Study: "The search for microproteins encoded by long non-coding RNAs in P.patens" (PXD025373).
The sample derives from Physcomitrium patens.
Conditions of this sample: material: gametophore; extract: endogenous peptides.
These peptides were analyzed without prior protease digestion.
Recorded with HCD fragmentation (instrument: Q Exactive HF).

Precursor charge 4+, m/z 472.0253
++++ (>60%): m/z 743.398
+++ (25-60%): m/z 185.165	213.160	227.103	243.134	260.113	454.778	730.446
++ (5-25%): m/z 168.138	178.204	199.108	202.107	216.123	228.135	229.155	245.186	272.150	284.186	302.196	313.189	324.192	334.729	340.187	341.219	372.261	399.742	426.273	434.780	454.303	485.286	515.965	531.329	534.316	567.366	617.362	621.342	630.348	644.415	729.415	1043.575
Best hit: KVFVGLPTTGGVVEEPKK
Confidence: 0.90
PTMs: none
Bonds covered: 6 of 17
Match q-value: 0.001
Neutral mass: 1884.072 Da
Order not fixed by the main ion series: K1-G5, P7-T8, T9-V12, P16-K18
Labelled peaks:
- 372.261: y(3)
- 630.348: y(5)
- 729.415: y(6)
- 1043.575: y(10)
- 621.342: y(12)++
- 531.329: b(5)
- 644.415: b(6)